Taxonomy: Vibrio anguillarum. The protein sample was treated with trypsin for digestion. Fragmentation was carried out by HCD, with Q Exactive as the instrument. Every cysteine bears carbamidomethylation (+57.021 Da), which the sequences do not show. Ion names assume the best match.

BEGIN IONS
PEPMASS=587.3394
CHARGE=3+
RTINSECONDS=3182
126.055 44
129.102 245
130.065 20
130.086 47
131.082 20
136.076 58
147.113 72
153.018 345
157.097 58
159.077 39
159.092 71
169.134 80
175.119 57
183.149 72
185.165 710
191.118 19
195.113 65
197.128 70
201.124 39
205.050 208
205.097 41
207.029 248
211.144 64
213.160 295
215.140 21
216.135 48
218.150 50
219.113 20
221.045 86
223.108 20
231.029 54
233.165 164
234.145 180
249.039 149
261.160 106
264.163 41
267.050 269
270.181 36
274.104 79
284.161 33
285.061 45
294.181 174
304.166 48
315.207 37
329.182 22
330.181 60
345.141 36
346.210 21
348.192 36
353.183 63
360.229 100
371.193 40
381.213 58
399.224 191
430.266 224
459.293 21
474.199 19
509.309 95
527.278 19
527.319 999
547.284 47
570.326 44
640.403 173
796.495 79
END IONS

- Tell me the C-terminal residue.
  Residue: lysine (K).

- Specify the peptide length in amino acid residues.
  A total of 17 residues.

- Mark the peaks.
  129.102 [y1-H2O] | 130.086 [y1-NH3] | 131.082 [int. SA-CO] | 147.113 [y1] | 157.097 [int. GV] | 159.077 [int. SA] | 169.134 [int. PV-CO] | 183.149 [int. LP-CO] | 185.165 [a2] | 191.118 [int. AF-CO] | 195.113 [int. PP] | 197.128 [int. PV] | 201.124 [int. LS] | 205.097 [int. FG] | 211.144 [int. LP] | 213.160 [b2] | 216.135 [y2-H2O] | 219.113 [int. AF] | 233.165 [int. IF-CO] | 234.145 [y2] | 261.160 [int. IF] | 264.163 [y5++] | 270.181 [int. GVL] | 274.104 [int. SAD] | 284.161 [int. PVS] | 294.181 [int. PPV] | 304.166 [int. FGV] | 330.181 [int. FLS-H2O] | 345.141 [int. SADA] | 348.192 [int. FLS] | 360.229 [b3] | 381.213 [int. PPVS] | 430.266 [y4] | 509.309 [y5-H2O] | 527.319 [y5] | 640.403 [y6] | 796.495 [y8]

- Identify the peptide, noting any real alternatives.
  VIFLSADAFGVLPPVSK
Certainty: near certain

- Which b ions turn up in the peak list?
  b2 and b3.

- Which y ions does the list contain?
  y1, y2, y4, y5, y6 and y8.

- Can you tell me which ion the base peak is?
  Peak at m/z 527.319, assigned y5: the last 5 residues (PPVSK), charge 1+.

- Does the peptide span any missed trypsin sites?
  Count: 0.